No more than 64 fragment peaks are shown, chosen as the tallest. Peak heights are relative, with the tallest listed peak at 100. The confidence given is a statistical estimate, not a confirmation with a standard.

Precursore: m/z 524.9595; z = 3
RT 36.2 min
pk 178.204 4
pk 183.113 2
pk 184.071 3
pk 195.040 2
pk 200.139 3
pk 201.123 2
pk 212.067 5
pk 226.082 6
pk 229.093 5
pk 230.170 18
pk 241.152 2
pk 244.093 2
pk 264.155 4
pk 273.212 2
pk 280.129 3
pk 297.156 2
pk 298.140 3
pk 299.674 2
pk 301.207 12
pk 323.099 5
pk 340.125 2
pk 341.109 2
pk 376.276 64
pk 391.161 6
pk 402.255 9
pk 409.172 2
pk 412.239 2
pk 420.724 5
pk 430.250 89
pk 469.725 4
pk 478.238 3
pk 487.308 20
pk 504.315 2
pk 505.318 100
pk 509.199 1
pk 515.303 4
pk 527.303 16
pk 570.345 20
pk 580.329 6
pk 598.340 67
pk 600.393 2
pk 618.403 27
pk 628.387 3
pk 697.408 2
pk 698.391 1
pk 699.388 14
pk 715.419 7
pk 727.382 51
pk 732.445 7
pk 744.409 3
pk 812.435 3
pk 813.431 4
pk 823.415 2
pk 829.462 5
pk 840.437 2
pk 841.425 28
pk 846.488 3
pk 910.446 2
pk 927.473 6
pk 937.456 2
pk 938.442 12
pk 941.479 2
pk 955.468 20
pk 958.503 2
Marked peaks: y1 +K(tmt) 376.276, y2 +E 505.318, y3 +L 618.403, y4 +N 732.445, y5 +N 846.488, b1 +(tmt)-A 301.207, b2 +E 430.250, b3 +P 527.303, b4 +A 598.340, b5 +E 727.382, b6 +N 841.425, b7 +N 955.468, y2-18 487.308, y3-18 600.393, y4-17 715.419, y5-17 829.462, y6-17 958.503, b2-18 412.239, b4-18 580.329, b6-18 823.415, b7-18 937.456, b7-17 938.442, a1 273.212, a2 402.255, a4 570.345, a5 699.388, a6 813.431, a7 927.473, internal EN-18 226.082, internal NN 229.093, internal EN 244.093, internal EPA-18 280.129, internal EPA 298.140, tag ion 230.170
Match: (tmt)-AEPAENNLEK(tmt) - 0.99
Mods: a TMT 6/10/11-plex tag on the N-terminus and a TMT 6/10/11-plex tag on K10
Precursor mass error: +0.4 ppm
Measured neutral mass: 1571.857 Da
Order not shown by the fragments: none

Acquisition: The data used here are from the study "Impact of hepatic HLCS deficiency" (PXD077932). Organism(s): Mus musculus. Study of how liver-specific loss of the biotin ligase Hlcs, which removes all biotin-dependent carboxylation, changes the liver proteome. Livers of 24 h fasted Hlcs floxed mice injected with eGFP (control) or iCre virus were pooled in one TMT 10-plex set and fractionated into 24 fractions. Proteins were digested with trypsin. Instrument used: Orbitrap Fusion Lumos. Fragmentation used: HCD.